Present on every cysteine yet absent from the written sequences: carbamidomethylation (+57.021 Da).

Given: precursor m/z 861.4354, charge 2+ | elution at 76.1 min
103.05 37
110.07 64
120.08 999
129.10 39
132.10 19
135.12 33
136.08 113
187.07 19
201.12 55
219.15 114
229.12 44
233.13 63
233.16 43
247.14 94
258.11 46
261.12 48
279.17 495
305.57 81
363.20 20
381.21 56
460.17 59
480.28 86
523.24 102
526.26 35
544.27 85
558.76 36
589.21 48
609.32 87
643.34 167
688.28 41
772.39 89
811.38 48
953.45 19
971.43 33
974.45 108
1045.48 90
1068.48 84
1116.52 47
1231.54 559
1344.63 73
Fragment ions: 132.10 y1, 279.17 y2, 261.12 b2, 544.27 b5, 643.34 b6, 772.39 b7, 974.45 b9, 1045.48 b10, 1116.52 b11, 1231.54 b12, 1344.63 b13, 526.26 b5-H2O, 233.13 a2, 187.07 int(DA), 201.12 int(VE-CO), 219.15 int(VF-CO), 229.12 int(VE), 247.14 int(VF), 258.11 int(DAA), 381.21 int(PPSV), 480.28 int(PPSVV), 609.32 int(PPSVVE), 120.08 imm. F, 136.08 imm. Y
Sequence: YPPSVVESDAADIVFL (98%)
Mods: none
Theoretical neutral mass: 1720.8560 Da
Precursor mass error: +0.2 ppm
Matched intensity: 82%
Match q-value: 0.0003
From protein: Collagen alpha-3(VI) chain (Col6a3, E9PWQ3)
Protein's organism: Mus musculus
Measured neutral mass: 1720.856 Da
Cleavage: one end was not made by the enzyme
Order not shown by the fragments: Y1-P2, P3-V5, S8-D9

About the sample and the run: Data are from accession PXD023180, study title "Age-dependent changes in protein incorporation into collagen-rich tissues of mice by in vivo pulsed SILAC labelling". The sample was prepared from Mus musculus. Conditions of this sample: treatment: pulsed SILAC heavy lysine diet. Proteolysis: trypsin. The method of fragmentation was HCD.